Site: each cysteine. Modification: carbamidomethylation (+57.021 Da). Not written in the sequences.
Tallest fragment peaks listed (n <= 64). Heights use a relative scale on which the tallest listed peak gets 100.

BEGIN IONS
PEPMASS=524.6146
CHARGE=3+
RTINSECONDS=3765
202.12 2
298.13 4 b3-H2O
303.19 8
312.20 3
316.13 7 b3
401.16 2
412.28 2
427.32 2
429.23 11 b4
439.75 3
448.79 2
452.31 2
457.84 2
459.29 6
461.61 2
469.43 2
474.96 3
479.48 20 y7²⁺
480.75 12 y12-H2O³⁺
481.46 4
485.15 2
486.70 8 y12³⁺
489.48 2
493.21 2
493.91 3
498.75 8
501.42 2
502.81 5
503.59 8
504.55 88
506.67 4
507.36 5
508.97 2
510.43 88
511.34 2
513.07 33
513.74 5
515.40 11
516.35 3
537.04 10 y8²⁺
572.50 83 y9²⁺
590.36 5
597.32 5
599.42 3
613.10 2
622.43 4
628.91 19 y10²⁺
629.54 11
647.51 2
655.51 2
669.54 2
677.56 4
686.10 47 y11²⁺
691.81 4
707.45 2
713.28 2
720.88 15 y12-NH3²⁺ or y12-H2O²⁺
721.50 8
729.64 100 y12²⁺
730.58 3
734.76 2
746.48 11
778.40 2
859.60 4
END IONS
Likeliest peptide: [+43.0058]-ASNLADIHYIRQK, 75%
Measured neutral mass: 1570.822 Da

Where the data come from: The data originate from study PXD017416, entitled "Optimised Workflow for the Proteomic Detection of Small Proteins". Species of origin: Bacillus subtilis subsp. subtilis str. 168. Sample details: strain: 168 trp+; material: cells; extract: Lys-C digest; method: LTQ Orbitrap Elite, CID. The spectra were recorded with CID fragmentation. Fragment masses are of low resolution, good to about 0.5 m/z.